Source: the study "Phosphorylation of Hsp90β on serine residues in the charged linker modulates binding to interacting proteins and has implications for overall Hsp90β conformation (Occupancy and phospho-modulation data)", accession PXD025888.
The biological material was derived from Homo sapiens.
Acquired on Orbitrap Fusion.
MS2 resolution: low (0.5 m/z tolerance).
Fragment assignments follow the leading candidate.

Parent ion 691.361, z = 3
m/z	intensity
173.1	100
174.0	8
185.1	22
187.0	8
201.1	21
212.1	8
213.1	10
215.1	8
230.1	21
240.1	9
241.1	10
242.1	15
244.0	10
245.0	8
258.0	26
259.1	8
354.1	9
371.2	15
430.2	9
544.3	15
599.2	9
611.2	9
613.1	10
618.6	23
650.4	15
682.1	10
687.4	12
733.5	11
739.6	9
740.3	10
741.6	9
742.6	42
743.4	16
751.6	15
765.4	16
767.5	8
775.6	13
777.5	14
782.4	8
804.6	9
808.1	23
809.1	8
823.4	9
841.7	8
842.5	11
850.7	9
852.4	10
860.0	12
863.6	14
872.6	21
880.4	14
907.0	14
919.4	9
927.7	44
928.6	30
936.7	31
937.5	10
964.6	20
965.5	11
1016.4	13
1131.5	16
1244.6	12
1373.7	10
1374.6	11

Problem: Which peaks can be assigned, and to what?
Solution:
650.4,y5
765.4,y6 +D
880.4,y7 +D
1016.4,y8 +K[Label:13C(6)15N(2)]
1131.5,y9 +D
1244.6,y10 +L
1373.7,y11 +E
687.4,y11++
751.6,y12++ +Q
808.1,y13++ +I
872.6,y14++ +E
936.7,y15++ +Q
201.1,b2 +SI
742.6,y12-H2O++
927.7,y15-H2O++
767.5,b13-H2O++
173.1,a2
430.2,a4

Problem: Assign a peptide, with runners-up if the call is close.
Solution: SIQEIQELDK[Label:13C(6)15N(2)]DDESLR[Label:13C(6)15N(4)]K[Label:13C(6)15N(2)]
Estimated confidence: 99%

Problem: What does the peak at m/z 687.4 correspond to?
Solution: The signal at m/z 687.4 is annotated y11++: the last 11 residues (ELDKDDESLRK), charge 2+.

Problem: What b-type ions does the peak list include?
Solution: b2.

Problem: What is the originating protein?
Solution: Rho GDP-dissociation inhibitor 1 (ARHGDIA, P52565), residues 34 to 50.

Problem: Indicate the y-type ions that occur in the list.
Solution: y5, y6, y7, y8, y9, y10, y11, y12, y13, y14 and y15.